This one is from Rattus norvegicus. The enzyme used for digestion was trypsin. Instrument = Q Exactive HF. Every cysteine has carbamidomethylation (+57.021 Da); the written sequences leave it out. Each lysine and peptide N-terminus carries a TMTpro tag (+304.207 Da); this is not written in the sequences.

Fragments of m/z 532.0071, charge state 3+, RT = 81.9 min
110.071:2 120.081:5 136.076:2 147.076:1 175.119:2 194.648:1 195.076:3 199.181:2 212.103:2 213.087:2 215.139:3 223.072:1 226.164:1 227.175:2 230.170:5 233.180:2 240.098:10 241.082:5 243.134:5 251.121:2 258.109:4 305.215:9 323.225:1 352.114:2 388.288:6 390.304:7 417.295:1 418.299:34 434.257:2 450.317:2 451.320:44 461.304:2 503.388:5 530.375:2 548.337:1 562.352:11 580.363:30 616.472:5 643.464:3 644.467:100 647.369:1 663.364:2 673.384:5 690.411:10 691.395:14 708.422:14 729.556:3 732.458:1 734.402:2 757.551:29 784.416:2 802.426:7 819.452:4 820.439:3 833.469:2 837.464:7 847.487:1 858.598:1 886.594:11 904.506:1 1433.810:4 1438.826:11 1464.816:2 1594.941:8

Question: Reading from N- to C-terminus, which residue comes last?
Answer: Lysine, written K.

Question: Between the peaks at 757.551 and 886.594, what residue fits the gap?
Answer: The separation is 129.043, consistent with glutamate (E) at residue mass 129.043.

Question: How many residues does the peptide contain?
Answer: Peptide length = 8 residues.

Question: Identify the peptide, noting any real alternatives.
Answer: {"LILLEQEK": "almost certain, 99%"}

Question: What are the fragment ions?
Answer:
644.467  b3
451.320  y1
418.299  b1
580.363  y2
757.551  b4
691.395  y3-NH3
708.422  y3
562.352  y2-H2O
886.594  b5
690.411  y3-H2O
240.098  int. EQ-H2O
305.215  intact tag
837.464  y4
390.304  a1
616.472  a3
243.134  int. LE
503.388  a2
819.452  y4-H2O
258.109  int. EQ
729.556  a4
820.439  y4-NH3
215.139  int. LE-CO
199.181  int. IL-CO
227.175  int. IL
226.164  y1++
858.598  a5

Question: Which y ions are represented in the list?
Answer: y1, y2, y3 and y4.

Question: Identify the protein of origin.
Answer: Beta-adducin (Add2, Q05764), residues 329 to 336.